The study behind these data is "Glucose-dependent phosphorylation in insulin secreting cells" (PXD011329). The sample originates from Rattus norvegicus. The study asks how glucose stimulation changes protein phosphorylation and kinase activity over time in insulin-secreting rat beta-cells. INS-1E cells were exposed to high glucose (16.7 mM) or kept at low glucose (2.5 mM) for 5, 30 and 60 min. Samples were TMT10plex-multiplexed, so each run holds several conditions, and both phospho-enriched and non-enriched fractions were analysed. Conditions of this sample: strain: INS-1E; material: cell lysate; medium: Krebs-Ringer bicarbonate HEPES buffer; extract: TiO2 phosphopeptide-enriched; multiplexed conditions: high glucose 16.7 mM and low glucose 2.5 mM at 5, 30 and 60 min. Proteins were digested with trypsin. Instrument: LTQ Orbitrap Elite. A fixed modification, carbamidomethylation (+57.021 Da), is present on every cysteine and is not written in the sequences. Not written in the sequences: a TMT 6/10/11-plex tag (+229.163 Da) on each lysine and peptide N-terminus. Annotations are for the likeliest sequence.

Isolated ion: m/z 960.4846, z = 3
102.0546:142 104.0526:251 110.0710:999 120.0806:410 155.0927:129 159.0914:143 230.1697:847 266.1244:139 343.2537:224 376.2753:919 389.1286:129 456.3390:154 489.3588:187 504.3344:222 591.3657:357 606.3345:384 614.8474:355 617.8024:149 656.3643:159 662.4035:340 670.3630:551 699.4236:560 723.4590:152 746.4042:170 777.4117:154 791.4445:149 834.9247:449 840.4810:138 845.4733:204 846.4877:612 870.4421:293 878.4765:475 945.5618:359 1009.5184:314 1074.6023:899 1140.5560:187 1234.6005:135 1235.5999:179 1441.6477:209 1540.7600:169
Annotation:
* 376.2753 = y1 +K
* 504.3344 = y2 +Q
* 591.3657 = y3 +S
* 662.4035 = y4 +A
* 791.4445 = y5 +E
* 878.4765 = y6 +S
* 1009.5184 = y7 +M
* 1140.5560 = y8 +M
* 1441.6477 = y11 +DDA
* 343.2537 = b1 +I
* 456.3390 = b2 +L
* 699.4236 = b4 +QD
* 846.4877 = b5 +F
* 945.5618 = b6 +V
* 1074.6023 = b7 +E
* 606.3345 = b8^2+ +H
* 670.3630 = b9^2+ +Q
* 777.4117 = b11^2+ +VD
* 834.9247 = b12^2+ +D
* 870.4421 = b13^2+ +A
* 266.1244 = HQ internal
* 102.0546 = E immonium
* 104.0526 = M immonium
* 110.0710 = H immonium
* 120.0806 = F immonium
* 230.1697 = cleaved tag
Candidates:
* ILQDFVEHQVDDAMMSEASQK (almost certain, 99%)
Modified residues: only the fixed ones | Formula: C118[13C]8H201N29[15N]2O41S2 | Matched intensity: 82% | Backbone bonds with an ion: 19 of 20 | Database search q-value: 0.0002 | Protein: Asparagine synthetase [glutamine-hydrolyzing] (Asns, P49088) | Order not shown by the fragments: Q3-D4